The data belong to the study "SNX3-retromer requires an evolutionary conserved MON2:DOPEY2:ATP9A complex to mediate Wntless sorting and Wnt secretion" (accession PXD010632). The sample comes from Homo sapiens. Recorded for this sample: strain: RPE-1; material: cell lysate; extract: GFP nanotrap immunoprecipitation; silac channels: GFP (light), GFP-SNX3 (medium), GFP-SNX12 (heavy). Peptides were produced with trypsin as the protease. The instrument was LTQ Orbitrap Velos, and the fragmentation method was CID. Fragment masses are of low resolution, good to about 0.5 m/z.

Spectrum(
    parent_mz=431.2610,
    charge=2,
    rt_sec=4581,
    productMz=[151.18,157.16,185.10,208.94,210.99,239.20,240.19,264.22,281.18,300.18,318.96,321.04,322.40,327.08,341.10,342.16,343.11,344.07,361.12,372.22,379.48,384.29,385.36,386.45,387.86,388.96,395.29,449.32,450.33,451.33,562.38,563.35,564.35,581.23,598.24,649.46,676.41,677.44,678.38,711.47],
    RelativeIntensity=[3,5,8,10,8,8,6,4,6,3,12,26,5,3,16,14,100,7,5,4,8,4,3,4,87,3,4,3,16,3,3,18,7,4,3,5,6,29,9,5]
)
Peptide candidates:
1. SPNLWLK(+4) (99%)
PTMs: a SILAC label on K7
Formula: C41H60[2H]4N10O10
Mass error: +1.9 ppm
Explained intensity: 44%
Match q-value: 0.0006
Protein's organism: Homo sapiens
Ion assignments: 151.18 y1 | 264.22 y2 | 450.33 y3 | 563.35 y4 | 677.44 y5 | 387.86 y6^2 | 185.10 b2 | 598.24 b5 | 711.47 b6 | 281.18 b3-H2O | 395.29 b4-NH3 | 581.23 b5-NH3 | 157.16 a2 | 451.33 y3+i | 564.35 y4+i | 678.38 y5+i